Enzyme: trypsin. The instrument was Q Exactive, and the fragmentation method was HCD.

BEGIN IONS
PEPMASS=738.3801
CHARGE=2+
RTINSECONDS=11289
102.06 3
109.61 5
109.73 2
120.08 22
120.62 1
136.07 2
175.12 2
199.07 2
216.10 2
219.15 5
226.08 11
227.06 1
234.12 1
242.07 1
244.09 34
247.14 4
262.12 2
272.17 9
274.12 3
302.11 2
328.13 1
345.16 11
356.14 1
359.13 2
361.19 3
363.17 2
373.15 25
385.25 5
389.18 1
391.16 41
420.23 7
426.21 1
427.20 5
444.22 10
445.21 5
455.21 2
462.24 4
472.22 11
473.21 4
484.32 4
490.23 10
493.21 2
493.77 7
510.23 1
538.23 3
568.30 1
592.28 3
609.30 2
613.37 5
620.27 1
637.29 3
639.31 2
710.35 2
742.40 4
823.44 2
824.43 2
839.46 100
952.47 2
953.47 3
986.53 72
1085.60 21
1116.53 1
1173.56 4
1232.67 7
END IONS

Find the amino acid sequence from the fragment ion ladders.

Precursor m/z 738.3801, charge 2+, neutral mass 1474.746 Da.

y ions read from the C-terminal end; the starting point is water plus a proton (19.018):
y1 175.12: +156.10 = R
y2 272.17: +97.05 = P
y3 385.25: +113.08 = L/I
y4 484.32: +99.07 = V
y5 613.37: +129.05 = E
y6 742.40: +129.03 = E
y7 839.46: +97.06 = P
y8 986.53: +147.07 = F
y9 1085.60: +99.07 = V
y10 1232.67: +147.07 = F
Whole peptide (MH+) minus the last y ion: 243.08 = possibly D + Q, or E + N, or G + W (order not shown)

b ladder, read from the N-terminal end, beginning with a proton (1.007):
b2 244.09: +243.08 = possibly D + Q, or E + N, or G + W (order not shown)
b3 391.16: +147.07 = F
b4 490.23: +99.07 = V
b5 637.29: +147.06 = F

The steps fix <243.08>FVFPEEVLPR, where a mass stands for residues that they leave open. Leu and Ile weigh the same, so both are written L.

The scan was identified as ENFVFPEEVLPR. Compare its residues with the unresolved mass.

- EN: calculated 243.086, observed 243.08
The peptide's calculated mass is 1474.746 Da.

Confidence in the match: 0.99
Ions assigned: y1 175.12, y2 272.17, y3 385.25, y4 484.32, y5 613.37, y6 742.40, y7 839.46, y7(2+) 420.23, y8 986.53, y8(2+) 493.77, y9 1085.60, y10 1232.67, b2 244.09, b3 391.16, b4 490.23, b5 637.29, b2-H2O 226.08, b2-NH3 227.06, b3-H2O 373.15, b4-H2O 472.22, b5-NH3 620.27, a1 102.06, a2 216.10, a3 363.17, a4 462.24, a5 609.30, internal-FV-CO 219.15, internal-NF-CO 234.12, internal-FV 247.14, internal-NF 262.12, internal-PEE 356.14, internal-NFV 361.19, internal-PEEV 455.21, internal-PEEVL 568.30, Imm-F 120.08